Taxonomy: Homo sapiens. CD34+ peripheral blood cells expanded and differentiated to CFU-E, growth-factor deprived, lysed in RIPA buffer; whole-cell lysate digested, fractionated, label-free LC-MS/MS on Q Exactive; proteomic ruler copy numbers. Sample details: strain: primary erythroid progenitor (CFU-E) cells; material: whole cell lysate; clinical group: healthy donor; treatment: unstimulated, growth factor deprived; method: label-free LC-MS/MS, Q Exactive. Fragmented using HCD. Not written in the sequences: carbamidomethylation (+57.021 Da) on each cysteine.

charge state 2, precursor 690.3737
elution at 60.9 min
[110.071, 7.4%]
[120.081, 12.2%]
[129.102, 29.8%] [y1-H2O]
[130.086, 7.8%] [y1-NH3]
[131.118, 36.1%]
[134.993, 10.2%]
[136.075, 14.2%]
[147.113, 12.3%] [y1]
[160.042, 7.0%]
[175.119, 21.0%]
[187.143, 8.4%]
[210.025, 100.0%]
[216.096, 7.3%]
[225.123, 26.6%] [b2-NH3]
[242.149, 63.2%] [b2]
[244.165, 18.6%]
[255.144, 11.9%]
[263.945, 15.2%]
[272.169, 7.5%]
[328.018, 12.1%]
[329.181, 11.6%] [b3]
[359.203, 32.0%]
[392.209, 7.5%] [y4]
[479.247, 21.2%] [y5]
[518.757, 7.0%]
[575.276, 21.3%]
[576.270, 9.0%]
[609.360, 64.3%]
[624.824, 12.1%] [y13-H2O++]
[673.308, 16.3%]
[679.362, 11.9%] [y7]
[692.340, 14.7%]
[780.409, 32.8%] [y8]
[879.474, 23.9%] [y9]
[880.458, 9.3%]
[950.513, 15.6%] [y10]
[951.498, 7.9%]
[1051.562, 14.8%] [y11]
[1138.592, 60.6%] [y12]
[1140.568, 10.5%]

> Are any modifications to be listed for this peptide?
The answer is no.

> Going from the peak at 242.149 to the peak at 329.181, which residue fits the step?
Spacing 87.032 -> serine (S), residue mass 87.032.

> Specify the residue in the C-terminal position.
Lysine, K.

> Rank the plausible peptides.
1) IQSTAVTTVSSGTK | 0.99

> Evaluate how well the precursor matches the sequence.
Computed m/z 690.3725, giving +1.8 ppm error.

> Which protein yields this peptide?
Aminoacyl tRNA synthase complex-interacting multifunctional protein 1 (AIMP1, Q12904), residues 97 to 110.